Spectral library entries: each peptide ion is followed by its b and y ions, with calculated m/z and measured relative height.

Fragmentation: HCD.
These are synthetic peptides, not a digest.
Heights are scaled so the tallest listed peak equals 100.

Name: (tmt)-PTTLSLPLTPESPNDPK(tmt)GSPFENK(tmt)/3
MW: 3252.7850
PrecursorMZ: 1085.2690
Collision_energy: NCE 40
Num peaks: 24
376.276 21 y1
428.271 13 b2
490.319 19 y2
529.318 35 b3
619.361 9 y3
642.402 37 b4
682.901 5 y8 2+
729.434 90 b5
731.427 100 y9 2+
766.430 3 y4
842.518 50 b6
845.962 1 y11 2+
863.482 36 y5
894.488 5 y12 2+
938.004 4 y13 2+
939.571 4 b7
950.514 10 y6
1007.536 21 y7
1051.052 6 y15 2+
1052.655 12 b8
1153.703 10 b9
1306.702 15 y20 2+
1461.847 18 y9
1576.874 2 y10

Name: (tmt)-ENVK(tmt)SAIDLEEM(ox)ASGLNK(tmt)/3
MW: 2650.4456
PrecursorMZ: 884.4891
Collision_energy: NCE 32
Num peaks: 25
359.213 7 b1
376.276 18 y1
465.295 7 b4 2+
490.319 25 y2
508.811 7 b5 2+
544.329 20 b6 2+
572.324 2 b3
600.871 18 b7 2+
603.403 9 y3
658.385 100 b8 2+
660.424 27 y4
714.927 18 b9 2+
747.456 30 y5
779.448 36 b10 2+
818.493 23 y6
843.969 41 b11 2+
917.487 14 b12 2+
953.006 9 b13 2+
965.529 7 y7
996.522 5 b14 2+
1025.032 2 b15 2+
1081.574 2 b16 2+
1094.571 5 y8
1315.762 2 b8
1336.698 2 y10

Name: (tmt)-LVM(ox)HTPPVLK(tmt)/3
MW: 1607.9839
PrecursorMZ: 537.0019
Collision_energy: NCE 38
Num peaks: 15
343.244 49 y4 2+
363.712 24 b4 2+
376.276 37 y1
391.771 100 y5 2+
414.236 14 b5 2+
442.323 31 b2
462.762 1 b6 2+
489.360 59 y2
588.428 24 y3
589.358 32 b3
685.481 65 y4
726.417 14 b4
782.534 46 y5
827.465 7 b5
883.581 1 y6

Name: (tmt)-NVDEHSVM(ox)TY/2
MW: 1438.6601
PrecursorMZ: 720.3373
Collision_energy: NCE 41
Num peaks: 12
182.081 4 y1
283.129 3 y2
344.213 12 b1
412.709 35 b5 2+
443.282 9 b2
456.225 28 b6 2+
505.759 2 b7 2+
558.308 81 b3
579.277 1 b8 2+
687.351 100 b4
824.410 10 b5
911.442 5 b6

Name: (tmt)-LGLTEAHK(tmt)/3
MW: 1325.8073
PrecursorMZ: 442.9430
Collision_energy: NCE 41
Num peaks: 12
257.171 54 y2 2+
292.690 7 y3 2+
343.254 25 b1
357.211 2 y4 2+
376.276 100 y1
400.276 65 b2
513.360 63 b3
584.372 12 y3
614.407 30 b4
713.414 2 y4
743.450 29 b5
814.487 10 b6

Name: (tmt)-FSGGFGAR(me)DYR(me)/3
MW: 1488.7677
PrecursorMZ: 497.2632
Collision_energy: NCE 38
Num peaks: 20
189.135 27 y1
352.198 100 y2
354.693 1 y5 2+
377.239 6 b1
383.204 1 y6 2+
464.271 5 b2
467.225 14 y3
485.249 1 y8 2+
512.282 3 b8 2+
513.759 3 y9 2+
521.292 11 b3
557.275 12 y10 2+
569.796 50 b9 2+
578.314 38 b4
637.342 2 y4
651.327 2 b10 2+
708.379 4 y5
725.382 4 b5
782.403 10 b6
853.441 3 b7

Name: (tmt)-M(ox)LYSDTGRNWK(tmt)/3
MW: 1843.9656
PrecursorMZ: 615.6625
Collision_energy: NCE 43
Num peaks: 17
338.703 1 y3 2+
376.276 53 y1
377.206 9 b1
416.753 2 y4 2+
445.264 20 y5 2+
490.290 5 b2
495.788 100 y6 2+
553.301 11 y7 2+
562.355 23 y2
596.817 5 y8 2+
653.353 2 b3
676.398 24 y3
678.349 6 y9 2+
734.891 8 y10 2+
855.412 2 b5
990.568 2 y6
1192.627 1 y8

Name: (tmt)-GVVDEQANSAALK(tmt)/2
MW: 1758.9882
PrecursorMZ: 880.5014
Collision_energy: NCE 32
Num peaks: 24
287.192 17 b1
376.276 69 y1
386.260 47 b2
485.328 33 b3
489.360 38 y2
560.397 33 y3
600.355 100 b4
631.434 21 y4
718.466 23 y5
729.398 31 b5
832.509 26 y6
857.457 36 b6
903.546 24 y7
928.494 27 b7
1031.605 22 y8
1042.537 21 b8
1129.569 14 b9
1160.647 47 y9
1200.606 19 b10
1271.643 33 b11
1275.674 29 y10
1374.743 22 y11
1384.727 23 b12
1473.811 4 y12

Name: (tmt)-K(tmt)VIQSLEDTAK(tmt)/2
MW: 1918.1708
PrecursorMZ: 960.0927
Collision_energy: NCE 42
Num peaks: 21
376.276 49 y1
447.313 22 y2
507.839 6 b5 2+
548.361 41 y3
587.428 100 b1
628.903 2 b7 2+
663.387 14 y4
686.497 44 b2
792.430 7 y5
799.581 23 b3
905.514 5 y6
927.639 22 b4
992.546 9 y7
1014.671 10 b5
1120.605 4 y8
1127.755 6 b6
1233.689 5 y9
1256.798 5 b7
1332.757 5 y10
1371.825 12 b8
1543.910 2 b10

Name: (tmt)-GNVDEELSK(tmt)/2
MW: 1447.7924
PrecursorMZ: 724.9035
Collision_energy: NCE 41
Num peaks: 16
287.192 29 b1
376.276 39 y1
401.235 60 b2
463.308 46 y2
500.303 21 b3
576.392 30 y3
615.330 100 b4
705.434 17 y4
744.373 40 b5
834.477 24 y5
873.415 59 b6
949.504 15 y6
986.499 18 b7
1048.572 4 y7
1073.531 7 b8
1162.615 3 y8

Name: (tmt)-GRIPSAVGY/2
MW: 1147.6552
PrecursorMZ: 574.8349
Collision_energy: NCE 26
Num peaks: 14
182.081 22 y1
239.103 40 y2
338.171 7 y3
370.734 11 b5 2+
406.253 38 b6 2+
443.293 12 b2
455.787 100 b7 2+
484.298 93 b8 2+
556.377 13 b3
593.293 24 y6
706.377 10 y7
811.499 31 b6
910.567 37 b7
967.589 13 b8